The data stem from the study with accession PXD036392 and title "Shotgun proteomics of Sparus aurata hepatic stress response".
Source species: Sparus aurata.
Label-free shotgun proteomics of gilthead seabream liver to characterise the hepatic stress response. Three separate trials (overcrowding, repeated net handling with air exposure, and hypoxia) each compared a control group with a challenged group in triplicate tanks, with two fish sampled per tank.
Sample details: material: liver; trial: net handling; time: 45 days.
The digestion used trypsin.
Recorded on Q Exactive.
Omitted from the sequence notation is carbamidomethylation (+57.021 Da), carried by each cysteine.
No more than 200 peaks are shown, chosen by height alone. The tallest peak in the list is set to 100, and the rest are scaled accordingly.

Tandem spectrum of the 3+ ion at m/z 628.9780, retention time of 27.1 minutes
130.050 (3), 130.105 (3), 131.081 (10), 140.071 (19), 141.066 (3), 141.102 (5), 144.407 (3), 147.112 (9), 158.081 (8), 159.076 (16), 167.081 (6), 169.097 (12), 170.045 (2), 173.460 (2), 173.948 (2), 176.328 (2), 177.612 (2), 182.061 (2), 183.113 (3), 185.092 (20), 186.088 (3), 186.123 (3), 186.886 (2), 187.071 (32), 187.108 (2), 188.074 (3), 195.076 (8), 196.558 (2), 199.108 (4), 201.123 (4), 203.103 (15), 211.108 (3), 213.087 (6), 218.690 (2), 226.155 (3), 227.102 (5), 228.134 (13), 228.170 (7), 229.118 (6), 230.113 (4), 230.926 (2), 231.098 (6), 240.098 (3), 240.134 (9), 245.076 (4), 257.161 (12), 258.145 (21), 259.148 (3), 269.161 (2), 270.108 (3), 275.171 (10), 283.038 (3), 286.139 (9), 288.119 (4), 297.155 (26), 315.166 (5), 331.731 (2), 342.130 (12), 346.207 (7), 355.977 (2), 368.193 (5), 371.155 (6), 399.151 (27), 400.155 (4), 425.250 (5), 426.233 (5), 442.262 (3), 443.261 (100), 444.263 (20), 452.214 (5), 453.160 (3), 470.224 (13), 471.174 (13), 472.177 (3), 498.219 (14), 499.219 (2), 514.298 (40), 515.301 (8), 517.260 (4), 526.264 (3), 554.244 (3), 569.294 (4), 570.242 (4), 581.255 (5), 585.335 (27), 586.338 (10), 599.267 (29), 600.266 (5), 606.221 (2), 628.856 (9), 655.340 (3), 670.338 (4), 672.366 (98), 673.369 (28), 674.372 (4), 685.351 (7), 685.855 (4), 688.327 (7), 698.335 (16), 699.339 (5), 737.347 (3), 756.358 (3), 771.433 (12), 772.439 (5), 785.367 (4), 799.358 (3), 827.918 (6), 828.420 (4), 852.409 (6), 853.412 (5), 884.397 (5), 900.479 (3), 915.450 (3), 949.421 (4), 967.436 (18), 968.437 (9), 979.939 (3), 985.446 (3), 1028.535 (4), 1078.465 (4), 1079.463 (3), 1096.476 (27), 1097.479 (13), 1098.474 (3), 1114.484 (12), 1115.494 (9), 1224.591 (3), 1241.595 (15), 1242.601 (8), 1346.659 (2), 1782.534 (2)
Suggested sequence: ETGEVKPEDEVSAAPAQK (prob. 0.99)
Mods: none | Monoisotopic mass: 1883.9113 Da | Mass error: +0.5 ppm | Intensity explained: 75% | Bonds covered: 13 of 17 | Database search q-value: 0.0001 | Protein match: Coatomer subunit beta (COPB1, A0A671UWT9) | Location: 496-513 | Species: Sparus aurata | Order not shown by the fragments: E1-T2, E4-V5, P7-D9
Annotation: 131.081 TG-28 internal, 141.066 TG-18 internal, 141.102 AP-28 internal, 147.112 y1, 159.076 TG internal, 169.097 AP internal, 187.071 GE internal, 187.108 VS internal, 188.074 GE internal+i, 199.108 PE-28 internal, 201.123 EV-28 internal, 203.103 a2, 211.108 EV-18 internal, 213.087 b2-18, 226.155 KP internal, 227.102 PE internal, 228.170 VK internal, 229.118 EV internal, 230.113 SAA internal, 231.098 b2, 240.134 AAP internal, 245.076 ED internal, 257.161 y2-18, 258.145 y2-17, 259.148 y2-17+i, 270.108 b3-18, 275.171 y2, 286.139 GEV internal, 288.119 b3, 297.155 PAQ internal, 342.130 PED internal, 346.207 y3, 368.193 APAQ internal, 399.151 b4-18, 400.155 b4-18+i, 425.250 y4-18, 426.233 y4-17, 443.261 y4, 444.263 y4+i, 470.224 KPED internal, 471.174 PEDE internal, 472.177 PEDE internal+i, 498.219 b5-18, 499.219 b5-18+i, 514.298 y5, 515.301 y5+i, 570.242 PEDEV internal, 585.335 y6, 586.338 y6+i, 655.340 y7-17, 672.366 y7, 673.369 y7+i, 674.372 y7+2i, 685.351 y13(2+), 685.855 y13(2+)+i, 771.433 y8, 772.439 y8+i, 827.918 y16(2+), 828.420 y16(2+)+i, 852.409 b8-18, 853.412 b8-18+i, 900.479 y9, 967.436 b9-18, 968.437 b9-18+i, 985.446 b9, 1096.476 b10-18, 1097.479 b10-18+i, 1098.474 b10-18+2i, 1114.484 b10, 1115.494 b10+i, 1241.595 y12, 1242.601 y12+i